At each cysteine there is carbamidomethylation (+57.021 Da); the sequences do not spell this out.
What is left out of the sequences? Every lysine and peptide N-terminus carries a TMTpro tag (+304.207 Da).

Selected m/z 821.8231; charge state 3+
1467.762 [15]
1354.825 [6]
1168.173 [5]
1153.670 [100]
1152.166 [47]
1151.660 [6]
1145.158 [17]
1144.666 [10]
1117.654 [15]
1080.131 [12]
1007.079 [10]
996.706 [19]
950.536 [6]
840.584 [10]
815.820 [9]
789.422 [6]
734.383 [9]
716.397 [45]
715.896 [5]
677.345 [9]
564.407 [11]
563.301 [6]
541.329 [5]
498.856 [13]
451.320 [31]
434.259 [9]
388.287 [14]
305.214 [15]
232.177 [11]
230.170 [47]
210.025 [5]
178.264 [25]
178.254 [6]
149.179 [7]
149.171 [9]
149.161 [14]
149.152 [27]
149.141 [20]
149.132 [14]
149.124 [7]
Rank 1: EENKGGEDKLK
How sure: 99%
Not ruled out: none in contention
Chemical formula: C83[13C]28H187N19[15N]8O33; Neutral mass: 2462.447 Da
Fragment ions:
* 305.214 = cleaved tag
* 434.259 = b1
* 451.320 = y1
* 498.856 = y3^2+
* 563.301 = b2
* 564.407 = y2
* 677.345 = b3
* 734.383 = b8^2+
* 815.820 = prec-18^3+
* 950.536 = b9^2+
* 996.706 = y3
* 1007.079 = b10^2+
* 1354.825 = y7
* 1467.762 = b8

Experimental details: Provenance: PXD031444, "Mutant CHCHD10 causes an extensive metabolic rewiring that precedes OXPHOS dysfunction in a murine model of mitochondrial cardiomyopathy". Derived from Mus musculus. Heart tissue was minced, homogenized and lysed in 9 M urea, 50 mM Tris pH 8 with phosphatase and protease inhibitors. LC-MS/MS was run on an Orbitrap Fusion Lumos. Experimental condition: material: heart. The protein sample was treated with trypsin for digestion. Instrument used: Orbitrap Fusion Lumos. Fragmentation used: HCD.